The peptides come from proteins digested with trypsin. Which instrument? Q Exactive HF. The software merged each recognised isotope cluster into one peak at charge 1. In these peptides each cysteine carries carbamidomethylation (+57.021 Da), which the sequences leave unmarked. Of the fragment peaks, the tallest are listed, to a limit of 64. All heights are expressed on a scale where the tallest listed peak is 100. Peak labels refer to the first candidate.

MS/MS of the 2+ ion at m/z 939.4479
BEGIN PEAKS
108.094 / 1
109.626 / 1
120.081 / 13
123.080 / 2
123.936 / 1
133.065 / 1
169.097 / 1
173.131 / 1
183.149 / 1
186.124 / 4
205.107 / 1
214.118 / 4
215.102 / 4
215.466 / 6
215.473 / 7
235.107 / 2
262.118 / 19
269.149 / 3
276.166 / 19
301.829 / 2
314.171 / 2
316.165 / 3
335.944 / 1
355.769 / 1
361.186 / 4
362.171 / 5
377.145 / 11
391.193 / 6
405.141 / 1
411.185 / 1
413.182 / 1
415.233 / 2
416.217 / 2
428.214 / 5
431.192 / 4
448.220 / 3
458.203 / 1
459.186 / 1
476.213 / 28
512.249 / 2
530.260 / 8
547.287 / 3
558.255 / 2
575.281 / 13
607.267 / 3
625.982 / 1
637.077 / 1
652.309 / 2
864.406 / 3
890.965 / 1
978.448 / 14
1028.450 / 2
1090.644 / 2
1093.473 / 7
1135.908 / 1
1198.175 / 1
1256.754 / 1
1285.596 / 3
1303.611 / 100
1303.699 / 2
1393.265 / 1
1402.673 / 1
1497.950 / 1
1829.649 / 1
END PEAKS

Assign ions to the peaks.
276.166 is y2+, 391.193 is y3+, 607.267 is y5+, 864.406 is y8+, 978.448 is y9+, 1093.473 is y10+, 1303.611 is y12+, 652.309 is y12++, 1402.673 is y13+, 215.102 is b2+, 362.171 is b3+, 476.213 is b4+, 575.281 is b5+, 1285.596 is y12-H2O+, 458.203 is b4-H2O+, 459.186 is b4-NH3+, 558.255 is b5-NH3+, 448.220 is a4+, 547.287 is a5+, 186.124 is int NV-CO, 214.118 is int NV, 262.118 is int FN, 361.186 is int FNV, 377.145 is int DFN, 120.081 is F immonium

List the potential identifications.
VDFNVPLDNGSITDDTR
Chance of being right: 99%

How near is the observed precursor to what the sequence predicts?
m/z (calc) = 939.4474; error = +0.5 ppm.

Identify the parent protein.
Phosphoglycerate kinase (pgk, P74421), residues 24 to 40.